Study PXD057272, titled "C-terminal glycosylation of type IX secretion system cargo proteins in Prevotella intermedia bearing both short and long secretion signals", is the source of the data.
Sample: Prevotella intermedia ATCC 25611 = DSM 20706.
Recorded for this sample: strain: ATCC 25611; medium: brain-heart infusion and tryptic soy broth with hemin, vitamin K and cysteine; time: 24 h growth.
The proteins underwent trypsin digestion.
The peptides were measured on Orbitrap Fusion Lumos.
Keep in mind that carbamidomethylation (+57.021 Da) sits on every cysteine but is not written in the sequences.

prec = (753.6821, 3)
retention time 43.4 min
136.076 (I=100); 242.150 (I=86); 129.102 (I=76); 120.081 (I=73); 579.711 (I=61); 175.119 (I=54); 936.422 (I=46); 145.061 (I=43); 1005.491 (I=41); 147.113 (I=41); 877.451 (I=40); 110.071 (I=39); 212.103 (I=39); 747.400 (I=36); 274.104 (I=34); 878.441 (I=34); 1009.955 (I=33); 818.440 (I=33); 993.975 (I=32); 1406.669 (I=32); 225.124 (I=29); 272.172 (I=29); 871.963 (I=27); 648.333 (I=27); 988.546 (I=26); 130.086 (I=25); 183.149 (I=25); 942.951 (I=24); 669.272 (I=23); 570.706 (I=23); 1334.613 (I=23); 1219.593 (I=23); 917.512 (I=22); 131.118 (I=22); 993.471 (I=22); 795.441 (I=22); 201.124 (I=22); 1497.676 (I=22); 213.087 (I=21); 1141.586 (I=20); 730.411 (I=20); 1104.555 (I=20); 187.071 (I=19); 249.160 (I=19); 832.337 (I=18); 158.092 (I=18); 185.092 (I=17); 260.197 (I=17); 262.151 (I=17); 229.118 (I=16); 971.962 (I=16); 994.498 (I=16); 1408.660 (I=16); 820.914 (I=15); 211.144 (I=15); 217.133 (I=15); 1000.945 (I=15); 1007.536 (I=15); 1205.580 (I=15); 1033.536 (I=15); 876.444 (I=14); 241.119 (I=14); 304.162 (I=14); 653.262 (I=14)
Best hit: SGETEDTTIADIAVATNSGQIK and a calcium ion in place of two protons (+37.947 Da), position not fixed by the fragments
Confidence: fairly confident, 90%
Protein: Enolase (eno, A0A2A6EF08) | Protein positions: 379-400 | Taxon: Prevotella intermedia
Identified fragments: y1 147.113; y2 260.197; y7 747.400; y8 818.440; y9 917.512; y10 988.546; y16²⁺ 820.914; y18²⁺ 942.951; y19²⁺ 993.471; b2 145.061; b3 274.104; y1-H2O 129.102; y1-NH3 130.086; internal AVA 242.150; y19²⁺ M+1 993.975